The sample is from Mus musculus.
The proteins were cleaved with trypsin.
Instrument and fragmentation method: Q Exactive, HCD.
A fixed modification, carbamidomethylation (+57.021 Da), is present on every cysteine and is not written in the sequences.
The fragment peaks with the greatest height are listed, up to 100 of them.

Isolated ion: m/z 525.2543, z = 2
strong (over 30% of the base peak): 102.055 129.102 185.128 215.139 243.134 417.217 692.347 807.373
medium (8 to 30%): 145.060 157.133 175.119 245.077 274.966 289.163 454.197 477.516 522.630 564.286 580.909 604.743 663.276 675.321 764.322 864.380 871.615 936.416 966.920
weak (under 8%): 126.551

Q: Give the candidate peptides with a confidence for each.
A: LEDQFQNR 0.99

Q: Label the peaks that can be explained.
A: 175.119 -> y1, 289.163 -> y2, 417.217 -> y3, 564.286 -> y4, 692.347 -> y5, 807.373 -> y6, 936.416 -> y7, 243.134 -> b2, 675.321 -> y5-NH3, 215.139 -> a2, 245.077 -> int(ED), 102.055 -> imm(E)

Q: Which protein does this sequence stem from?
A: Receptor-type tyrosine-protein phosphatase N2 (Ptprn2, P80560), residues 456 to 463.

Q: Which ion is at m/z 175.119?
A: The m/z 175.119 peak is y1, meaning the last residue (R), charge 1+.

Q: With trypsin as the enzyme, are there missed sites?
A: No, none.

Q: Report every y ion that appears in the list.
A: y1, y2, y3, y4, y5, y6 and y7.